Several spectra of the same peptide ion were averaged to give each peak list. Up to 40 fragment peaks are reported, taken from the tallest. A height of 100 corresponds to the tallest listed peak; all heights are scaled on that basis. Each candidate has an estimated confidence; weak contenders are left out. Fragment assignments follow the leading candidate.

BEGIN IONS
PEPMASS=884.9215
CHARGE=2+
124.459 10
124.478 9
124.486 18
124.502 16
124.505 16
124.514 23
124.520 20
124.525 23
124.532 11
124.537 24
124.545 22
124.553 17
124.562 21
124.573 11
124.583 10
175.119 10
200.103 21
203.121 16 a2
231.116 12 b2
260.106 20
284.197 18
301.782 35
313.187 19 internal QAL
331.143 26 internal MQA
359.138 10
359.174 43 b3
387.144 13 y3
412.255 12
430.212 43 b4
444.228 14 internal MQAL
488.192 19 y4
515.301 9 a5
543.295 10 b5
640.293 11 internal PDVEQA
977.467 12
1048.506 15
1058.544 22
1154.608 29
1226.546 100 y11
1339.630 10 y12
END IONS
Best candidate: VMQALPDVEQAVTHAC[Carbamidomethyl] [fairly confident, 90%]
Mods: carbamidomethylation on C16 | Elemental formula: C74H121N21O25S2 | Share of listed intensity explained: 43% | Bond coverage: 6 of 15 | Order taken from the database: V1-M2, P6-V12, H14-C16

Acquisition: Sample source (organism): Escherichia coli. Fragmentation method: HCD.